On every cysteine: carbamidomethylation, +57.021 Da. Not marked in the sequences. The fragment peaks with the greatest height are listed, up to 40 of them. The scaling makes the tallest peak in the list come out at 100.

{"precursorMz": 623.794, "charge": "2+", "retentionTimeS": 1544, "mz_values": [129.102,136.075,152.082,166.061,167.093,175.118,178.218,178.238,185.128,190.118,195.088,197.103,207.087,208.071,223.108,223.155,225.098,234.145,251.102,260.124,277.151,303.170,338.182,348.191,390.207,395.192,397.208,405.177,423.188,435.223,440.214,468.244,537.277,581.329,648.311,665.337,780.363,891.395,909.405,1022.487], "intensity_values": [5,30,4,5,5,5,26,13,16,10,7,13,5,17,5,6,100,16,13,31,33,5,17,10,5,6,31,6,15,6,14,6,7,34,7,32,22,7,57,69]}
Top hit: SHIEDQFASGR (99%)
Modifications: none; Chemical formula: C52H79N17O19; Share of listed intensity explained: 48%; Backbone bonds with an ion: 7 of 10; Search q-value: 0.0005; Observed mass: 1245.573 Da; Specificity: one end was not made by the enzyme; Order not fixed by the main ion series: S1-H2, A8-G10
Fragment assignments:
  175.118 y1
  197.103 a2
  207.087 b2-H2O
  225.098 b2
  338.182 b3
  390.207 y4
  537.277 y5
  648.311 y6-NH3
  665.337 y6
  780.363 y7
  891.395 y8-H2O
  909.405 y8
  1022.487 y9

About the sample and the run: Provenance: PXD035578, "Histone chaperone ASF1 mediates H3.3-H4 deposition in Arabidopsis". Sampled organism(s): Arabidopsis thaliana. The study asks whether the Arabidopsis histone chaperone ASF1 works with the HIRA (H3.3) or CAF-1 (H3.1) deposition pathway. Immunoprecipitation-mass spectrometry of tagged ASF1A and ASF1B from inflorescences identified interacting proteins, alongside genetic, chromatin and transcriptomic analyses of asf1 mutants. Experimental condition: strain: Col-0; method: IP-MS, 140 min gradient, Orbitrap. Protease for the digest: trypsin. Precursors were fragmented using HCD.